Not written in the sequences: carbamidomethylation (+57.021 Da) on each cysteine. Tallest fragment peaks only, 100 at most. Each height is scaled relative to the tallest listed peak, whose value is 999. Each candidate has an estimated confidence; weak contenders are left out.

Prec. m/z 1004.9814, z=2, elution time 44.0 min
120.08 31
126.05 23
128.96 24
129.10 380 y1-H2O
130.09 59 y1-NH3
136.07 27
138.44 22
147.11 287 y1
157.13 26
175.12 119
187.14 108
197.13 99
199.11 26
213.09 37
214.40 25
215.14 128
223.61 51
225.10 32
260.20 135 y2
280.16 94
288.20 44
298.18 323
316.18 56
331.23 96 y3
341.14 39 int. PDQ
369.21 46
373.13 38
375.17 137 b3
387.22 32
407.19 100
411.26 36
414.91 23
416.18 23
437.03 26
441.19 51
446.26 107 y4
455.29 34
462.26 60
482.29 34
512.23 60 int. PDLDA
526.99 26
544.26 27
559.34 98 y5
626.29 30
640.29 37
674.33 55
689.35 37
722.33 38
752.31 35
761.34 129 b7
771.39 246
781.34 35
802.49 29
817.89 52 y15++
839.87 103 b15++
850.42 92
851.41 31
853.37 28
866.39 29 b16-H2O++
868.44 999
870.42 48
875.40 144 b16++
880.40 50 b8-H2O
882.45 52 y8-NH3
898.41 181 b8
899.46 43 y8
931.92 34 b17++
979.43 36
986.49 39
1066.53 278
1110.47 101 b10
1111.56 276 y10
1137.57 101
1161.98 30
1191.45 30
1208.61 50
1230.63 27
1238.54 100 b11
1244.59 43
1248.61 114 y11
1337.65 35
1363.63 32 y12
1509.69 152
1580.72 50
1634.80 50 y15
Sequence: KMN[Deamidated]GTLDHPDQPDLDAIK
Confidence in the match: 99%
Alternative assignments: nothing close
PTMs: deamidation on N3; Chemical formula: C85H137N23O31S; Intensity explained: 39%; Bond coverage: 11 of 17; Neutral mass: 2007.948 Da

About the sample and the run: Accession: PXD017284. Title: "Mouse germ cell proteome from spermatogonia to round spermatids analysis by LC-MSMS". Source organism: Mus musculus. Recorded for this sample: material: male germ cells; fraction: fraction 1. Enzymatic digestion was performed using trypsin. The instrument was Q Exactive HF, and the fragmentation method was HCD.